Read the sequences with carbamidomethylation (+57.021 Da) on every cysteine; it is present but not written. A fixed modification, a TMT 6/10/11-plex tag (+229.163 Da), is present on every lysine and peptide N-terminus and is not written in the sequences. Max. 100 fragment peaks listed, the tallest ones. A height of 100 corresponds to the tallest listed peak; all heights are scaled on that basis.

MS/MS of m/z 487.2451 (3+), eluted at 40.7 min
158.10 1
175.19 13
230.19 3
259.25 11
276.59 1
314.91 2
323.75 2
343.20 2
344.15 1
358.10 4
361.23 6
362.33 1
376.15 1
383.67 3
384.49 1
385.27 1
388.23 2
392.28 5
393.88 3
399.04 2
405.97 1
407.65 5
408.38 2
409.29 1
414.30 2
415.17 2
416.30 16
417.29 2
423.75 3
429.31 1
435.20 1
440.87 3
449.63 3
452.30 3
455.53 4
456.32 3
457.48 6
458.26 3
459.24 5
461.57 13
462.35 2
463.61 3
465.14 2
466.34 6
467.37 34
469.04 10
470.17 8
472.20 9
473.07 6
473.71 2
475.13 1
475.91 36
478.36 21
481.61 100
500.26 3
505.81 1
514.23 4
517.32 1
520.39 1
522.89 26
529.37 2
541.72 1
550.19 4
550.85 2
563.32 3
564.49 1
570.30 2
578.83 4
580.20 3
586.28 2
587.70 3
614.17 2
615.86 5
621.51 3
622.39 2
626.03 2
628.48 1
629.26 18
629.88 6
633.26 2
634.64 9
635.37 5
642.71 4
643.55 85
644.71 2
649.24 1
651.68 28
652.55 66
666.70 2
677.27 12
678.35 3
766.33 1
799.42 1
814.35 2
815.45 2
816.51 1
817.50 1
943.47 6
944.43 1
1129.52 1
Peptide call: GEFNHERGER (almost certain)
Share of listed intensity explained: 45% | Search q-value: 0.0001 | Organism: Rattus norvegicus | Neutral mass: 1458.713 Da
Peak labels:
- 175.19: y1
- 361.23: y3
- 323.75: y5++
- 522.89: y8++
- 416.30: b2
- 563.32: b3
- 677.27: b4
- 943.47: b6
- 472.20: b6++
- 643.55: b9++
- 500.26: y4-NH3
- 629.26: y5-NH3
- 634.64: b9-H2O++
- 388.23: a2
- 259.25: a1 or y4++
- 481.61: precursor-H2O+++
- 362.33: y3 isotope
- 417.29: b2 isotope
- 564.49: b3 isotope
- 678.35: b4 isotope
- 944.43: b6 isotope

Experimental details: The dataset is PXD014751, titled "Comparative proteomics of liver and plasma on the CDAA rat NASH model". Organism: Rattus norvegicus. Sample details: strain: Han Wistar (RjHan:WI); time: 12 weeks on diet; diet: CDAA and CSAA animals mixed in one TMT plex. Protein digestion was performed with trypsin. Instrument used: Orbitrap Fusion Lumos. Fragmentation used: CID. The fragment scans are low resolution (about ±0.5 m/z).